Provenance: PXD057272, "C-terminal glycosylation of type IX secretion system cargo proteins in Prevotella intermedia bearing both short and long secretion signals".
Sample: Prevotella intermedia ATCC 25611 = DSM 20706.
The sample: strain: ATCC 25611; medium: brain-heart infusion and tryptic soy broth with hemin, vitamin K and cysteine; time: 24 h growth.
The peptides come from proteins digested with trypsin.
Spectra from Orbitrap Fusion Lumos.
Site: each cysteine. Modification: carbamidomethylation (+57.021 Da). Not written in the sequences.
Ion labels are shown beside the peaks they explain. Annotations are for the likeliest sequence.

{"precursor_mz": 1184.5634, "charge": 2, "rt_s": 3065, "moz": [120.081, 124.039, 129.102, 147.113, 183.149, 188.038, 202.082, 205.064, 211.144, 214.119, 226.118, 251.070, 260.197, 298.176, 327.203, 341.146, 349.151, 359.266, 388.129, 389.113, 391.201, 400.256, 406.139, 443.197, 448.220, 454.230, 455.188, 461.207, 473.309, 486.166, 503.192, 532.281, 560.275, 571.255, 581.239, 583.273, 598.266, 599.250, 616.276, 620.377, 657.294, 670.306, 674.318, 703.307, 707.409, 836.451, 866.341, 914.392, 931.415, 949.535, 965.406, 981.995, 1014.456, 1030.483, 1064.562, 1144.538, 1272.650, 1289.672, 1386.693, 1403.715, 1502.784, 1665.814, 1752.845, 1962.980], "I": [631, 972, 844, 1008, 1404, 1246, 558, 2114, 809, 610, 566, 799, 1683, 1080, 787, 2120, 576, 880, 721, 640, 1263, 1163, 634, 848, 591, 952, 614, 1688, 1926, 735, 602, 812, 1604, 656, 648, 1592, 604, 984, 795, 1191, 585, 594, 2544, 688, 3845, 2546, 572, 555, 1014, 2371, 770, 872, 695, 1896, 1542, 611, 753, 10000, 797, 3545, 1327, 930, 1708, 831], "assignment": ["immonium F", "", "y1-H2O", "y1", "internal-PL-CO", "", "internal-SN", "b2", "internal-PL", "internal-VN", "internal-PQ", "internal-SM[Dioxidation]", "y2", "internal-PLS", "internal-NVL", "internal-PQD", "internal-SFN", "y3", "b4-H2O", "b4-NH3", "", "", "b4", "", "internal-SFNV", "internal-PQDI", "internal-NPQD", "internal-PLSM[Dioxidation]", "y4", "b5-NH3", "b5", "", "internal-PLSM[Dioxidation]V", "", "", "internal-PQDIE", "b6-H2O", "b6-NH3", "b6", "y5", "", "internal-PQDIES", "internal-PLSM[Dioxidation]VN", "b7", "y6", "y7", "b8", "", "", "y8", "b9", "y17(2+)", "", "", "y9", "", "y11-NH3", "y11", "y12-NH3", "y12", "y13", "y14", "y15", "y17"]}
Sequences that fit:
1. GM[Oxidation]SNPLSM[Dioxidation]VNPQDIESFNVLK | 90%
Mods: oxidation on M2 and dioxidation on M8; Error: +1.5 ppm; Matched intensity: 84%; Bonds covered: 17 of 20; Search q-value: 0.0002; Precursor neutral mass: 2367.112 Da